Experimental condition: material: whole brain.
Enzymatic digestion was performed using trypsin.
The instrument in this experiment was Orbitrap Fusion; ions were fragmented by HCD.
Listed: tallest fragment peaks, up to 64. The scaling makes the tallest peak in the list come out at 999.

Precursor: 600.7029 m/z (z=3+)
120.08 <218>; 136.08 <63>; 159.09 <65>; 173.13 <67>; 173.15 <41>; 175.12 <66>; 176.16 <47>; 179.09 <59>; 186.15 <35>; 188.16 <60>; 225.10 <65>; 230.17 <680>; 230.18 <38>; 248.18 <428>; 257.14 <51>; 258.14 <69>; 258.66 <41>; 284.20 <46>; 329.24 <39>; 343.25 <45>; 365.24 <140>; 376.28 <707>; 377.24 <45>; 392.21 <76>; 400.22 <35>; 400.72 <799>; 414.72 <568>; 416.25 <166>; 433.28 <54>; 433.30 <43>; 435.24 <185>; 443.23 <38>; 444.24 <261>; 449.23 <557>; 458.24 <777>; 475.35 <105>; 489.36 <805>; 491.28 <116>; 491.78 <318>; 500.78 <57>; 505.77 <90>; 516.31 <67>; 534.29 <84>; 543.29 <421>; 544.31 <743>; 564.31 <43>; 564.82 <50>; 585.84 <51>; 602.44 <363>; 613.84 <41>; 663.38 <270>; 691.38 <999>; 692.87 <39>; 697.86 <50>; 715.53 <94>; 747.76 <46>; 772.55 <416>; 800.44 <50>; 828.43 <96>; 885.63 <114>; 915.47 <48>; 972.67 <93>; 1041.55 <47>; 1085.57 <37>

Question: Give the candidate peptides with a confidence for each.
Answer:
1) (+229.16)-WQFHSIGLILK(+229.16) [0.99]

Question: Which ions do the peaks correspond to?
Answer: 691.38 is b3, 489.36 is y2, 458.24 is b5++, 544.31 is b2, 376.28 is y1, 230.17 is cleaved tag, 414.72 is b4++, 449.23 is b5-H2O++, 543.29 is b7++, 772.55 is y5, 602.44 is y3, 663.38 is a3, 120.08 is immonium F, 416.25 is b1, 885.63 is y6, 828.43 is b4, 715.53 is y4, 972.67 is y7, 505.77 is b6-H2O++, 534.29 is b7-H2O++, 258.14 is int. SIG, 516.31 is a2, 225.10 is int. HS, 159.09 is immonium W, 800.44 is a4, 915.47 is b5, 284.20 is int. IGL, 1085.57 is b7

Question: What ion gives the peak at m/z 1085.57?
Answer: The ion b7 accounts for m/z 1085.57: the first 7 residues (WQFHSIG), charge 1+.

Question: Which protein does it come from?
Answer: Ral GTPase-activating protein subunit alpha-1 (Ralgapa1, O55007), residues 103 to 113 (other genes whose proteins hold it: 1).

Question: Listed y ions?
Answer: y1, y2, y3, y4, y5, y6 and y7.